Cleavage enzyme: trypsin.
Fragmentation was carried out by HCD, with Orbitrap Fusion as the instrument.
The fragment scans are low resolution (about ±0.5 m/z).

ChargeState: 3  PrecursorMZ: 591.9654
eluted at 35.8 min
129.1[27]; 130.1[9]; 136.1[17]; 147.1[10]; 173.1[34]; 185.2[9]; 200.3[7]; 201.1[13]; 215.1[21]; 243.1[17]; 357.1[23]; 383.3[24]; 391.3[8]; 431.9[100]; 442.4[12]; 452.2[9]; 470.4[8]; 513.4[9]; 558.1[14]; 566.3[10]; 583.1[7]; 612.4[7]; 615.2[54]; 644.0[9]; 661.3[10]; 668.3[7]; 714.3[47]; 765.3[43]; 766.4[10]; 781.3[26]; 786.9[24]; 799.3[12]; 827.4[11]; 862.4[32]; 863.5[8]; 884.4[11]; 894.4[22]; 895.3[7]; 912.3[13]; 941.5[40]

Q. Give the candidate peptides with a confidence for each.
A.
1) FSDHAGPSIPPAVSYTK (99%)

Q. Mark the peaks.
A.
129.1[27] [y(1)-H2O]; 130.1[9] [none]; 136.1[17] [immonium Y]; 147.1[10] [y(1)]; 173.1[34] [none]; 185.2[9] [none]; 200.3[7] [none]; 201.1[13] [none]; 215.1[21] [none]; 243.1[17] [none]; 357.1[23] [b(7) 2+]; 383.3[24] [y(7) 2+]; 391.3[8] [b(8)-H2O 2+]; 431.9[100] [y(8) 2+]; 442.4[12] [none]; 452.2[9] [none]; 470.4[8] [none]; 513.4[9] [none]; 558.1[14] [b(5)]; 566.3[10] [none]; 583.1[7] [none]; 612.4[7] [none]; 615.2[54] [b(6)]; 644.0[9] [none]; 661.3[10] [none]; 668.3[7] [y(6)]; 714.3[47] [none]; 765.3[43] [y(7)]; 766.4[10] [y(7) isotope]; 781.3[26] [b(8)-H2O]; 786.9[24] [none]; 799.3[12] [b(8)]; 827.4[11] [none]; 862.4[32] [y(8)]; 863.5[8] [y(8) isotope]; 884.4[11] [none]; 894.4[22] [b(9)-H2O]; 895.3[7] [b(9)-H2O isotope]; 912.3[13] [b(9)]; 941.5[40] [none]

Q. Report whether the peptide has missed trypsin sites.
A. None present.